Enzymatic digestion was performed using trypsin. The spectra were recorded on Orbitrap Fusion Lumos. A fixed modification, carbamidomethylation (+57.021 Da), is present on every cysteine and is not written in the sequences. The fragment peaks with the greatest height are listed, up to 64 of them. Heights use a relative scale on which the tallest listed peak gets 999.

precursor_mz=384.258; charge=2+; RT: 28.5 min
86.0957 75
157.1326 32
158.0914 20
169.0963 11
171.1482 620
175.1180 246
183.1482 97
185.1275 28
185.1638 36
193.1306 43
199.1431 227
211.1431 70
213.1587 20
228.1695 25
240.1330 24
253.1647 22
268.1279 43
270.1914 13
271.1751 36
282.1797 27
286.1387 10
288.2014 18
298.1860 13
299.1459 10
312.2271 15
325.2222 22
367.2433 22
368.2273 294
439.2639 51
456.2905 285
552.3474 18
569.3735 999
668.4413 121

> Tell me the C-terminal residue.
Arginine, i.e. R.

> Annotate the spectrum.
175.1180 (y1), 288.2014 (y2), 456.2905 (y4), 569.3735 (y5), 668.4413 (y6), 199.1431 (b2), 312.2271 (b3), 158.0914 (y1-NH3), 270.1914 (y2-H2O), 271.1751 (y2-NH3), 367.2433 (y3-H2O), 368.2273 (y3-NH3), 439.2639 (y4-NH3), 552.3474 (y5-NH3), 171.1482 (a2), 157.1326 (int. LA-CO), 169.0963 (int. AP), 183.1482 (int. PI-CO), 185.1275 (int. LA), 185.1638 (int. VL-CO), 211.1431 (int. PI), 213.1587 (int. VL), 282.1797 (int. LAP), 86.0957 (imm L/I)

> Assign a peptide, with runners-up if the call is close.
VVLAPIR
Estimated confidence: 0.99

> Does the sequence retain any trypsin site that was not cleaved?
The peptide contains none.

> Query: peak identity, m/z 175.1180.
Identity of m/z 175.1180: y1 - the last residue (R), charge 1+.